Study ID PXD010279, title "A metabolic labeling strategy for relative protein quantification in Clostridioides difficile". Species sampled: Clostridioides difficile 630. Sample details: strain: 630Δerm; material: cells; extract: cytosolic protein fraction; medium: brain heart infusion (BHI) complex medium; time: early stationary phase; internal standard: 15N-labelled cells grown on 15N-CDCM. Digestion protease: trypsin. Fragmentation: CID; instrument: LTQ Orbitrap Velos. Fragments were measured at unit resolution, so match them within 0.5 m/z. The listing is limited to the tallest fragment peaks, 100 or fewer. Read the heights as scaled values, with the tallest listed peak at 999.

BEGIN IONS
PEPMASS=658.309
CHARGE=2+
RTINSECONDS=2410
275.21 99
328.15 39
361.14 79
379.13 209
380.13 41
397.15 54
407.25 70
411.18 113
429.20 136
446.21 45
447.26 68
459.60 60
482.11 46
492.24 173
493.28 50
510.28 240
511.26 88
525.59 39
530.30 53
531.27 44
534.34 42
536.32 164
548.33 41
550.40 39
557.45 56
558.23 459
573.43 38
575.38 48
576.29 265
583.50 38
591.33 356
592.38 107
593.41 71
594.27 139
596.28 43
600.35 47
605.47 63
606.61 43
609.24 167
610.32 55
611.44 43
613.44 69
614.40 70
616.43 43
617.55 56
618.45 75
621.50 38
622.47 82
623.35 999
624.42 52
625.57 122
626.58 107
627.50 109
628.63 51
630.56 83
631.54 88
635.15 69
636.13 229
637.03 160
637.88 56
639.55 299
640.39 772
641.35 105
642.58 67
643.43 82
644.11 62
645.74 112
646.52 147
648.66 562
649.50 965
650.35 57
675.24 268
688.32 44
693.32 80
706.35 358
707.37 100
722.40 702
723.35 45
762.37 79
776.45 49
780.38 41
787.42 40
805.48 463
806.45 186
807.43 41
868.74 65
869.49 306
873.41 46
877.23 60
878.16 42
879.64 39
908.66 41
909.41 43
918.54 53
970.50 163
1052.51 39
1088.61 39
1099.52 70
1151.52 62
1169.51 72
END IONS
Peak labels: 407.25 is y3 +M[+15.9949]IK; 536.32 is y4 +E; 623.35 is y5 +S; 722.40 is y6 +V; 869.49 is y7 +F; 970.50 is y8 +T; 1099.52 is y9 +E; 447.26 is b4; 594.27 is b5 +F; 693.32 is b6 +V; 780.38 is b7 +S; 909.41 is b8 +E; 1169.51 is b10 +M[+15.9949]I; 328.15 is b3-18; 429.20 is b4-18; 576.29 is b5-18; 675.24 is b6-18; 762.37 is b7-18; 1151.52 is b10-18; 649.50 is p-18(2+); 624.42 is y5+i; 723.35 is y6+i
Top candidate: ESETFVSEM[+15.9949]IK
Match probability: 0.99
Other contenders: none found
PTMs: oxidation on M9
Elemental formula: C56H90N12O22S
Share of listed intensity explained: 36%
Backbone bonds with an ion: 8 of 10
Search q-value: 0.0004
Protein: S1 RNA-binding domain-containing protein (CD630_01450, Q18CN4)
Organism: Clostridioides difficile
Stretches of unproven order: E1-S2, M9-I10